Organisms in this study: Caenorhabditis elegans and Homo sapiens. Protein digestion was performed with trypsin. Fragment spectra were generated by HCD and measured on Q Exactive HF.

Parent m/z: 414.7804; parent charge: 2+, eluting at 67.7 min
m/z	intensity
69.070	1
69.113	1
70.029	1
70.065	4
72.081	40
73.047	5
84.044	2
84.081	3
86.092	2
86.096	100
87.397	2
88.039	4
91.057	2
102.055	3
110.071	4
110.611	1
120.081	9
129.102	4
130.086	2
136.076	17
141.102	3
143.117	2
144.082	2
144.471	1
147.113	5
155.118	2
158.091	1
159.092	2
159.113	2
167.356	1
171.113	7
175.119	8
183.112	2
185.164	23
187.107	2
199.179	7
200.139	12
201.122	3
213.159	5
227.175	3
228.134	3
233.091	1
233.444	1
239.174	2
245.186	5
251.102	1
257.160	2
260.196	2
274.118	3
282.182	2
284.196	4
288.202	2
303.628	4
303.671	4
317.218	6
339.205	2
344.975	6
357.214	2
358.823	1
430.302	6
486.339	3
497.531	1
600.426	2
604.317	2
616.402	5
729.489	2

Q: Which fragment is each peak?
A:
72.081  Imm-V
84.081  Imm-K-NH3
86.096  Imm-L/I
129.102  y1-H2O
130.086  y1-NH3
143.117  internal-IG-CO
147.113  y1
159.113  internal-SV-CO
171.113  internal-IG
183.112  internal-LS-H2O
185.164  a2
187.107  internal-SV
201.122  internal-LS
213.159  b2
260.196  y2
282.182  b3-H2O
284.196  internal-IGL
317.218  y3
357.214  internal-SVIG
430.302  y4
616.402  y6
729.489  y7

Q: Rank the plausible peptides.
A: VLSVIGLK
Est. probability: 99%
Also possible: none

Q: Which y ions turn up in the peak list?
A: y1, y2, y3, y4, y6 and y7.